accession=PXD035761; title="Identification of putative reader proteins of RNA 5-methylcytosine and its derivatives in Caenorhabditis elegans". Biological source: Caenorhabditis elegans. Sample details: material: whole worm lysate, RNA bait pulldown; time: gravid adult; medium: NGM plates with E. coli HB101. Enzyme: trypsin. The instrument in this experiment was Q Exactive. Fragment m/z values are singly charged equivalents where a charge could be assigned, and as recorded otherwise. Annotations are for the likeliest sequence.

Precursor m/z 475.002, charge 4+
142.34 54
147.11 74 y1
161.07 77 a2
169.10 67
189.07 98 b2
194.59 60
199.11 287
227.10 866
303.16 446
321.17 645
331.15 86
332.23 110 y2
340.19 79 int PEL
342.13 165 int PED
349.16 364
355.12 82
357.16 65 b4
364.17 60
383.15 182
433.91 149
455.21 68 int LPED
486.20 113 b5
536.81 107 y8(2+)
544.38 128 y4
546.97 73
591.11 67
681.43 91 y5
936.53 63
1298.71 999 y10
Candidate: GMAPELPEDLYHLVK[Carbamidomethyl]K
Confidence: probable, 85%
Alternatives: anything else - outside chance, 15%
PTMs: carbamidomethylation on K15
Elemental formula: C86H137N21O25S
Intensity explained: 38%
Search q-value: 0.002
From protein: Small ribosomal subunit protein uS15 (rps-13, P51404)
Residues: 79-94
Taxon: Caenorhabditis elegans
Neutral mass: 1895.979 Da